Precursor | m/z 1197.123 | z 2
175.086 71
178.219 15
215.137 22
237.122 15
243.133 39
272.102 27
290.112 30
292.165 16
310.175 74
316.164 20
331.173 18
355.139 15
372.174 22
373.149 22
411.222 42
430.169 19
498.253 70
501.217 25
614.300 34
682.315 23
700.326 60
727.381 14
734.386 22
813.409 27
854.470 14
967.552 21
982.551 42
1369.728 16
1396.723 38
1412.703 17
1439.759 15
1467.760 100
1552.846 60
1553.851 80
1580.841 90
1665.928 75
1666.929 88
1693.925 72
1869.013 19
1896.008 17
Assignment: LEEELIVRPTSEAIIW[+15.9949]STYK 90%
Bond coverage: 13 of 19
Protein's organism: Flavobacterium johnsoniae
Fragment annotation: a(2) at 215.137; b(2) at 243.133; int W[+15.9949]S-H2O at 272.102; int W[+15.9949]S at 290.112; y(2)-H2O at 292.165; y(2) at 310.175; int IW[+15.9949] at 316.164; b(3) at 372.174; y(3) at 411.222; y(4) at 498.253; b(4) at 501.217; b(5) at 614.300; y(5)-H2O at 682.315; y(5) at 700.326; b(6) at 727.381; b(13)++ at 734.386; y(6) at 813.409; b(8) at 982.551; b(12) at 1396.723; a(13) at 1439.759; b(13) at 1467.760; a(14) at 1552.846; a(14) isotope at 1553.851; b(14) at 1580.841; a(15) at 1665.928; a(15) isotope at 1666.929; b(15) at 1693.925; b(16) at 1896.008

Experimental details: The sample comes from Flavobacterium johnsoniae UW101. The sample: strain: UW101; material: soluble fraction; extract: SDS-PAGE gel bands, trypsin digest. Digestion enzyme: trypsin. Instrument used: Orbitrap Fusion Lumos.